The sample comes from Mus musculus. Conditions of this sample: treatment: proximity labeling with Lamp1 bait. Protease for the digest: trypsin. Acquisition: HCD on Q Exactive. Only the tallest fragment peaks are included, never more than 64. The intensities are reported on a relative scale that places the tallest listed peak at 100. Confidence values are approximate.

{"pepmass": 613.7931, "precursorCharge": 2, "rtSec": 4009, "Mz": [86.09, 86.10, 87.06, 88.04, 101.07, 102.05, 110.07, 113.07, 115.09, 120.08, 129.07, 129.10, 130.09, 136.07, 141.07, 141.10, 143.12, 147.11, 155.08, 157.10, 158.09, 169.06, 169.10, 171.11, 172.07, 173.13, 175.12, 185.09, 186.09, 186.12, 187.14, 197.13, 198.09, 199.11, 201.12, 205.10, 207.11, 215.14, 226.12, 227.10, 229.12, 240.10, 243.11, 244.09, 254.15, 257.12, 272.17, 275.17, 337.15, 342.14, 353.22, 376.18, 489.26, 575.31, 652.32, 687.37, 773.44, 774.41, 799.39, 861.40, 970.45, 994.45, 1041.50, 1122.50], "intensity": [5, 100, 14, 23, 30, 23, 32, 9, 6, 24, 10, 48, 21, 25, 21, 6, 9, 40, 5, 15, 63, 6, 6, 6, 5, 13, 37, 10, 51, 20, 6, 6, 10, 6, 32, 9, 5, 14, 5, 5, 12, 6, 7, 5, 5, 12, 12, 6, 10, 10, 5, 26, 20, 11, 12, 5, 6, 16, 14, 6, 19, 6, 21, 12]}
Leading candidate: NAAGNFYINDK (confident, 99%)
PTMs: none | Molecular formula: C54H79N15O18 | Calculated mass: 1225.5728 Da | Mass error: -0.9 ppm | Bonds covered: 7 of 10 | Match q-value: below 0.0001 | From protein: Delta-1-pyrroline-5-carboxylate dehydrogenase, mitochondrial (Aldh4a1, Q8CHT0) | Residues: 498-508 | Measured neutral mass: 1225.572 Da
Explained peaks: 86.10 [imm. L/I] | 158.09 [a2] | 186.09 [b2] | 129.10 [y1-H2O] | 147.11 [y1] | 101.07 [internal AG-CO] | 376.18 [y3] | 136.07 [imm. Y] | 120.08 [imm. F] | 88.04 [imm. D] | 1041.50 [y9] | 130.09 [y1-NH3] | 489.26 [y4] | 970.45 [y8] | 799.39 [y6] | 87.06 [a1] | 652.32 [y5] | 257.12 [b3] | 129.07 [internal AG] | 240.10 [b3-NH3] | 169.06 [b2-NH3] | 172.07 [internal GN]